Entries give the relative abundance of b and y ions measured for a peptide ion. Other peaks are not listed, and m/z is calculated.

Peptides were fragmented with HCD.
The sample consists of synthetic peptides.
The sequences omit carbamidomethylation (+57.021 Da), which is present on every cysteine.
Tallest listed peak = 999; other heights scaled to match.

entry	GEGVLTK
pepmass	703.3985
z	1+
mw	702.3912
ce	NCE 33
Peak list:
147.113	330 y(1)+
187.071	210 b(2)+
244.093	619 b(3)+
248.160	899 y(2)+
343.161	689 b(4)+
361.245	999 y(3)+
456.245	180 b(5)+
460.313	100 y(4)+
517.334	400 y(5)+
557.293	150 b(6)+

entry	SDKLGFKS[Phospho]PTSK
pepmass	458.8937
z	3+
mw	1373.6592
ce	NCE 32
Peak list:
147.113	519 y(1)+
203.066	230 b(2)+
216.626	100 y(4)++
234.145	509 y(2)+
251.137	979 b(5)++
331.161	120 b(3)+
335.193	190 y(3)+
364.173	140 y(6)++
388.719	90 b(7)++
432.245	999 y(4)+
437.707	100 y(7)++
444.245	340 b(4)+
466.218	350 y(8)++
501.267	839 b(5)+
522.760	190 y(9)++
586.807	140 y(10)++
599.244	160 y(5)+
644.321	220 y(11)++
648.335	390 b(6)+
727.339	90 y(6)+
776.430	330 b(7)+
931.428	90 y(8)+

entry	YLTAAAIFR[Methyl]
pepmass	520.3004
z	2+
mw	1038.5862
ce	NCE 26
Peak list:
189.135	30 y(1)+
277.155	280 b(2)+
336.203	40 y(2)+
378.202	80 b(3)+
382.227	30 y(7)++
438.769	10 y(8)++
449.287	70 y(3)+
520.324	240 y(4)+
591.361	320 y(5)+
662.398	270 y(6)+
763.446	999 y(7)+
876.530	60 y(8)+

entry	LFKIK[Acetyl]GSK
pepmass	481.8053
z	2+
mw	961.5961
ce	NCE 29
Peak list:
147.113	140 y(1)+
234.145	40 y(2)+
261.160	170 b(2)+
291.166	120 y(3)+
351.729	460 y(6)++
389.255	40 b(3)+
425.263	599 y(7)++
461.272	240 y(4)+
502.339	70 b(4)+
574.356	559 y(5)+
672.444	50 b(5)+
702.451	999 y(6)+
816.498	40 b(7)+
849.519	340 y(7)+

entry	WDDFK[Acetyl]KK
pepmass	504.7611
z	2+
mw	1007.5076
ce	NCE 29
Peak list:
147.113	140 y(1)+
275.208	120 y(2)+
296.694	30 y(4)++
302.114	170 b(2)+
354.208	140 y(5)++
411.721	100 y(6)++
417.140	60 b(3)+
445.313	120 y(3)+
564.209	10 b(4)+
592.382	230 y(4)+
707.409	669 y(5)+
734.314	20 b(5)+
822.436	999 y(6)+

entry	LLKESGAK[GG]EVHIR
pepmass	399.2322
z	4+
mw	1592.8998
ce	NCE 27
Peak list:
175.119	180 y(1)+
213.135	100 y(3)++
227.175	70 b(2)+
262.669	170 y(4)++
288.203	260 y(2)+
322.854	40 y(7)+++
327.190	30 y(5)++
370.872	20 y(9)+++
425.262	450 y(3)+
436.242	20 b(11)+++
448.259	230 y(6)++
456.585	939 y(11)+++
483.778	170 y(7)++
494.279	999 y(12)+++
512.288	240 y(8)++
524.330	250 y(4)+
555.804	430 y(9)++
620.326	749 y(10)++
628.366	50 b(6)+
653.373	320 y(5)+
684.373	240 y(11)++
895.511	60 y(6)+
966.548	20 y(7)+